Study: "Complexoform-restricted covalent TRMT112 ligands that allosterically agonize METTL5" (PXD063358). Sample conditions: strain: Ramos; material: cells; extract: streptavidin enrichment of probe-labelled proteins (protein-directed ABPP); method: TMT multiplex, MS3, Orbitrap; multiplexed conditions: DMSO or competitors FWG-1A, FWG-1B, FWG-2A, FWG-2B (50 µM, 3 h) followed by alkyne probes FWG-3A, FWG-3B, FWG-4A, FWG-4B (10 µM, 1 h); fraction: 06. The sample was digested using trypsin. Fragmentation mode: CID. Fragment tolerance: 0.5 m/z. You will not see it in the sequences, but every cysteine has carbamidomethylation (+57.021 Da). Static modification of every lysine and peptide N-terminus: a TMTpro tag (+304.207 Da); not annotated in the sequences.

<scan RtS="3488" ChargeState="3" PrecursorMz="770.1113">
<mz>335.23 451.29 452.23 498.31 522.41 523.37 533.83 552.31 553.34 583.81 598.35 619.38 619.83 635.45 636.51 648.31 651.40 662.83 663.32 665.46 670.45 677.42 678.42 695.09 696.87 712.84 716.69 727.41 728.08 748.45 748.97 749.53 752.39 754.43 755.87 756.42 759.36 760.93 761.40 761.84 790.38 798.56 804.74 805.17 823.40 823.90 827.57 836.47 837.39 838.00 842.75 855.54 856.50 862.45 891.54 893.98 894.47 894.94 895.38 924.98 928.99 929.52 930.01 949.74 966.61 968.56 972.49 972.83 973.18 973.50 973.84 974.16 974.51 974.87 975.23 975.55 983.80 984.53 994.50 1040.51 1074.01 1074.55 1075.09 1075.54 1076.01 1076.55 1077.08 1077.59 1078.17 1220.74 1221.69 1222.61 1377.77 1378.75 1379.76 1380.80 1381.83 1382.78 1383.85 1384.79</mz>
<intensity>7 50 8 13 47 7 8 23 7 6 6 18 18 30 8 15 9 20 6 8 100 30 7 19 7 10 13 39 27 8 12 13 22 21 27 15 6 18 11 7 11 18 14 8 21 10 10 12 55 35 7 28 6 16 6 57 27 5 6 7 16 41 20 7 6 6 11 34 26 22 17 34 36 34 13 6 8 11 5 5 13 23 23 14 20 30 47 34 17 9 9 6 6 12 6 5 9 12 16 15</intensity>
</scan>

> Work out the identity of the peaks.
451.29 (y1+) | 452.23 (y1+ 13C) | 498.31 (b3++) | 522.41 (y2+) | 523.37 (y2+ 13C) | 598.35 (b5++) | 635.45 (y3+) | 636.51 (y3+ 13C) | 662.83 (b6++) | 727.41 (b7++) | 755.87 (b8++) | 798.56 (y4+) | 837.39 (b9++) | 855.54 (y5+) | 856.50 (y5+ 13C) | 893.98 (b10++) | 929.52 (b11++) | 966.61 (y6-H2O+) | 984.53 (y6+)

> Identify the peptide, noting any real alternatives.
KEELSEEGYLAK
Confidence: very high
Not ruled out: nothing close

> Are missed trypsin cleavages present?
n = 1; after K1.

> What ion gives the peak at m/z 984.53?
mz=984.53; ion=y6+; description=the last 6 residues (EGYLAK), charge 1+